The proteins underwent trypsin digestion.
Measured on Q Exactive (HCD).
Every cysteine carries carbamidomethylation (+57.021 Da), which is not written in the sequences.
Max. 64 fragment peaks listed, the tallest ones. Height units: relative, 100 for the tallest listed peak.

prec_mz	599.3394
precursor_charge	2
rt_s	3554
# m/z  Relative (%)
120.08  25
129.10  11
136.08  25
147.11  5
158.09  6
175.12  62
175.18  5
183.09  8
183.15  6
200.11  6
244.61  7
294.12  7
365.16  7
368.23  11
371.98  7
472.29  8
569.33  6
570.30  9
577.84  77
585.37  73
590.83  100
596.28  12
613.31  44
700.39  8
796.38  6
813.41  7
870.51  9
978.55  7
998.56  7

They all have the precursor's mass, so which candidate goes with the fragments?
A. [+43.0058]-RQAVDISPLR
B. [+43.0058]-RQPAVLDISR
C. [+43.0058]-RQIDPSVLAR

Answer: A, [+43.0058]-RQAVDISPLR. Matching the b and y ions to the spectrum gives 9 for A, 4 for B and 4 for C.

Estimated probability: 90%
Peak assignments: 158.09 y(1)-NH3+, 175.12 y(1)+, 200.11 b(1)+, 368.23 y(3)-NH3+, 472.29 y(4)+, 585.37 y(5)+, 590.83 precursor-NH3++, 596.28 b(5)-NH3+, 613.31 b(5)+, 700.39 y(6)+, 796.38 b(7)-NH3+, 813.41 b(7)+, 870.51 y(8)+, 998.56 y(9)+